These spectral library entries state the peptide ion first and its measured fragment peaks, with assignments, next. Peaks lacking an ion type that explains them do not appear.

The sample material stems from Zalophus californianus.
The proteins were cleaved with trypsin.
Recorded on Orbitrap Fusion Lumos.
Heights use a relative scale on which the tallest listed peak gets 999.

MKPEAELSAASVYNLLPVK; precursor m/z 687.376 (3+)
129.102	492	y1-H2O
130.086	73	y1-NH3
136.076	328	Imm-Y
147.113	231	y1
159.077	70	internal-SA
159.113	110	internal-SV-CO
169.134	157	internal-PV-CO
187.108	49	internal-SV
197.129	129	internal-PV
199.108	53	internal-PE-CO
200.140	53	internal-NL-CO
201.088	47	internal-EA
227.104	150	internal-PE
228.135	55	internal-NL
246.182	80	y2
260.144	96	b2
278.115	227	internal-YN
298.141	166	internal-PEA
343.235	999	y3
377.185	46	internal-VYN
391.199	181	b7-H2O++
427.184	220	internal-PEAE
434.718	46	b8-H2O++
456.320	207	y4
540.268	158	internal-PEAEL
569.406	80	y5
627.302	73	internal-PEAELS
683.447	195	y6
799.404	85	b7
846.511	448	y7
868.426	90	b8-H2O
886.438	101	b8
945.578	73	y8
957.475	115	b9
1028.512	63	b10
1032.612	143	y9
1097.530	138	b11-H2O
1103.649	63	y10
1115.544	70	b11
Posterior probability: 99%

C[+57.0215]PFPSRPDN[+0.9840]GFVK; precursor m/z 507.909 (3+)
120.081	559	Imm-F
129.103	306	y1-H2O
130.087	363	y1-NH3
133.043	350	a1
147.113	500	y1
217.135	457	internal-PF-CO
230.097	120	a2
240.081	89	b2-H2O
245.130	142	internal-PF
246.183	180	y2
258.092	93	b2
320.126	58	internal-N[+0.9840]GF
341.195	77	internal-PSR
373.194	82	y10+++
405.162	358	b3
450.274	228	y4
510.761	91	y9++
527.727	57	b9-H2O++
550.284	69	y10-H2O++
553.276	178	internal-PSRPD
559.289	999	y10++
565.301	100	y5
629.774	68	b11-H2O++
632.823	331	y11++
668.304	267	internal-PSRPDN[+0.9840]
681.351	102	y12++
777.381	75	y7
1117.560	171	y10
1129.479	65	b10
Posterior probability: 99%

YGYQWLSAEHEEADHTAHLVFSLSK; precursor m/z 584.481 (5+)
101.071	76	Imm-Q
110.071	195	Imm-H
120.081	56	Imm-F
129.102	91	y1-H2O
130.086	54	y1-NH3
136.076	999	Imm-Y
147.113	80	y1
159.092	166	Imm-W
193.098	187	a2
216.135	43	y2-H2O
221.093	114	b2
234.146	156	y2
235.109	58	internal-FS
267.110	37	internal-EH
292.131	80	internal-YQ
347.231	39	y3
349.153	39	internal-GYQ
384.159	44	b3
425.181	34	internal-SAEH
434.264	66	y4
512.218	52	b4
581.334	136	y5
607.641	39	y16+++
680.404	101	y6
698.306	48	b5
703.346	82	y19+++
741.041	35	y20+++
793.490	72	y7
842.427	35	y15++
842.930	40	y15++ M+1
930.549	52	y8
1001.588	48	y9
Posterior probability: 99%